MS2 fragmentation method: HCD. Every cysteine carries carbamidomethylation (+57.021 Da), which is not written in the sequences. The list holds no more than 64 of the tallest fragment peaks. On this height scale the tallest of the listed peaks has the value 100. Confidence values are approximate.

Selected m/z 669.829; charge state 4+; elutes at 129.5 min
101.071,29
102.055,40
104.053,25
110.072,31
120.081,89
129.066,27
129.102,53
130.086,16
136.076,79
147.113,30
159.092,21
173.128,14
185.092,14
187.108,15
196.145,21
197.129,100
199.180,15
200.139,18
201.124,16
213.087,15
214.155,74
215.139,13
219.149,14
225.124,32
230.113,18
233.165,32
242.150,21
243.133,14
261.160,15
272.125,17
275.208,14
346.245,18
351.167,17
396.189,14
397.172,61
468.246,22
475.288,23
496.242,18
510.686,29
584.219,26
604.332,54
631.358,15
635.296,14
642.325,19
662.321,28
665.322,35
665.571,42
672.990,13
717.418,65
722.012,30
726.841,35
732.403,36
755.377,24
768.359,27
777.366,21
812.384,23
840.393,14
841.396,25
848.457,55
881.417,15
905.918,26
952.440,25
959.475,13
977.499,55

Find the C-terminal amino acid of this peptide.
K, that is, lysine.

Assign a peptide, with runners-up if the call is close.
QIGDVFISHSQEETQEMLEEAKK, secure, 99%

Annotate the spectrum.
147.113 y1, 275.208 y2, 346.245 y3, 475.288 y4, 604.332 y5, 717.418 y6, 848.457 y7, 977.499 y8, 840.393 y14²⁺, 952.440 y16²⁺, 635.296 y16³⁺, 672.990 y17³⁺, 722.012 y18³⁺, 812.384 y21³⁺, 242.150 b2, 129.102 y1-H2O, 130.086 y1-NH3, 225.124 b2-NH3, 396.189 b4-H2O, 397.172 b4-NH3, 496.242 b5-NH3, 642.325 b6-H2O, 662.321 b12-H2O²⁺, 726.841 b13-H2O²⁺, 777.366 b14-H2O²⁺, 841.396 b15-H2O²⁺, 905.918 b16-H2O²⁺, 101.071 a1, 214.155 a2, 665.322 p-H2O⁴⁺, 665.571 p-NH3⁴⁺, 173.128 internal IS-CO, 200.139 internal AK, 201.124 internal IS, 215.139 internal LE-CO, 230.113 internal TQ, 233.165 internal FI-CO, 243.133 internal LE, 261.160 internal FI, 272.125 internal GDV, 102.055 imm E, 104.053 imm M, 110.072 imm H, 120.081 imm F

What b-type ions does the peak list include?
b2.

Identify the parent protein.
Prefoldin subunit 4 (PFDN4, Q9NQP4), residues 70 to 92.

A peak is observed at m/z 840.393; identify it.
The signal at m/z 840.393 corresponds to y14²⁺, namely the last 14 residues (SQEETQEMLEEAKK), charge 2+.

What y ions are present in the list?
y1, y2, y3, y4, y5, y6, y7, y8, y14, y16, y17, y18 and y21.